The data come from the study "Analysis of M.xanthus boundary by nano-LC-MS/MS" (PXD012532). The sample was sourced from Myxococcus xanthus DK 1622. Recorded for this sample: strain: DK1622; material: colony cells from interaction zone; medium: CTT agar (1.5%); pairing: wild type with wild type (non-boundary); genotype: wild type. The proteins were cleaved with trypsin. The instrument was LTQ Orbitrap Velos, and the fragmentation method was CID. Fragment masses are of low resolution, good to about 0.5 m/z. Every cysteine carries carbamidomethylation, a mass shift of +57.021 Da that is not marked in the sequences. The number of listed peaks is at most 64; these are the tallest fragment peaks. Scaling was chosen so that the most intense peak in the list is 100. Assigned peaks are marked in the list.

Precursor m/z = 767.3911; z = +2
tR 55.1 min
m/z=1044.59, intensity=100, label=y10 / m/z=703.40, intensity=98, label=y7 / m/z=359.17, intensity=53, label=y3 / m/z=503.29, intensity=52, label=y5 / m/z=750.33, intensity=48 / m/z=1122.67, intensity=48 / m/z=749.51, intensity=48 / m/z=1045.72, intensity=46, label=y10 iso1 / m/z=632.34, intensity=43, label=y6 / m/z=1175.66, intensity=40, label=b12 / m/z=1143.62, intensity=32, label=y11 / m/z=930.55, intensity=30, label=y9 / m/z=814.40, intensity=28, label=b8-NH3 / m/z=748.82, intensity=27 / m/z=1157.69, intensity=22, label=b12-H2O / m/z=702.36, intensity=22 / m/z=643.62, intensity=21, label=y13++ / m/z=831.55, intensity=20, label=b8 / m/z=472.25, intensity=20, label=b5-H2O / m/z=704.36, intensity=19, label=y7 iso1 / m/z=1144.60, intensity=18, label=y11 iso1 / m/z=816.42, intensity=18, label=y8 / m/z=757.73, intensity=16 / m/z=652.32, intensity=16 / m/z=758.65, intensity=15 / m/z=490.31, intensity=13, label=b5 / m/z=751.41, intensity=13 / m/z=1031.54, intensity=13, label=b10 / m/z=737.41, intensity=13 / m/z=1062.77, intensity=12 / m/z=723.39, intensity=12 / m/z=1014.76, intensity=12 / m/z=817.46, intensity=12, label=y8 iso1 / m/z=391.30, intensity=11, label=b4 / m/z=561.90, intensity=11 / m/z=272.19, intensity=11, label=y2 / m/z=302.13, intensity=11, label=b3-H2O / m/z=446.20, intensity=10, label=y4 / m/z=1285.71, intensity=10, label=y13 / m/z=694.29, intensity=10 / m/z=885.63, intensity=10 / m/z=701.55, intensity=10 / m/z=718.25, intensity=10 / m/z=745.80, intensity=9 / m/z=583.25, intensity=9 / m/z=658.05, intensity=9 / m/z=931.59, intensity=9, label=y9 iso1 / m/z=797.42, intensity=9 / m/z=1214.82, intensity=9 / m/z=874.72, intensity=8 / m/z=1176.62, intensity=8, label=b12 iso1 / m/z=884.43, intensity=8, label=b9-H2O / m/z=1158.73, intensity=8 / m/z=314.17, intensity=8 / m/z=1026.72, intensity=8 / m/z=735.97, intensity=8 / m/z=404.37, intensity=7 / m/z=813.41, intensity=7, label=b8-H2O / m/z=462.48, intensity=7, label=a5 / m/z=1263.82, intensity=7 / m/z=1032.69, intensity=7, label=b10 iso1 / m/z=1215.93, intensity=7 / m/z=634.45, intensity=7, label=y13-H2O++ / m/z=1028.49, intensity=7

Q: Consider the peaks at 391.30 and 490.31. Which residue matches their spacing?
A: The observed gap, 99.01, agrees with the residue mass of valine (V), 99.07.

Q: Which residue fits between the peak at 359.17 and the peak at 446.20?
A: Observed difference: 87.03. Matching residue: serine (S). Residue mass: 87.03.

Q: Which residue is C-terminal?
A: Arginine (R)

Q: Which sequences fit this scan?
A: FTAAVNNIAEGSSPR (near certain)

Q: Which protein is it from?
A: DUF3014 domain-containing protein (MXAN_3771, Q1D5X0), residues 109 to 123.